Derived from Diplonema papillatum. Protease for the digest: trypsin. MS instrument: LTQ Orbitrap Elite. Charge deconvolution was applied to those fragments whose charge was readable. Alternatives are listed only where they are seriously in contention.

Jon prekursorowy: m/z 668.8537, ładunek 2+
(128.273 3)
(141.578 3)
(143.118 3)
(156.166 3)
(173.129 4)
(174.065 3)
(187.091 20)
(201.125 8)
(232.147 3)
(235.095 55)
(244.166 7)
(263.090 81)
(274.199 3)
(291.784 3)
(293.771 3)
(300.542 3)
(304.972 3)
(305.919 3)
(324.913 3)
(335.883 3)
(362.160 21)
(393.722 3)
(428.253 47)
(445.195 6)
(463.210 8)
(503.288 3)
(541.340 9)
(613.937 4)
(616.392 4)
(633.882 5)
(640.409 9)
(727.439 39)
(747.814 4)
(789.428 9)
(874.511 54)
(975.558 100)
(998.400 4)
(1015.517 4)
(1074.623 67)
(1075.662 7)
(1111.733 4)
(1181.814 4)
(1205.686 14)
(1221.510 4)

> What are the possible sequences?
#1 MMVTFSVIPSPK - secure

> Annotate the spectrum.
int(VT-CO) = 173.129, int(VT) = 201.125, a2 = 235.095, y2 = 244.166, b2 = 263.090, b3 = 362.160, y4 = 428.253, b4-H2O = 445.195, b4 = 463.210, y5 = 541.340, y6 = 640.409, y7 = 727.439, y8 = 874.511, y9 = 975.558, y10 = 1074.623

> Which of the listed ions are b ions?
b2, b3 and b4.

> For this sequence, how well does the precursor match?
The calculated m/z is 668.8538, so the error is -0.2 ppm.

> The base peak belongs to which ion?
m/z 975.558 is labelled y9, which refers to the last 9 residues (TFSVIPSPK), charge 1+.

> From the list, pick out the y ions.
y2, y4, y5, y6, y7, y8, y9 and y10.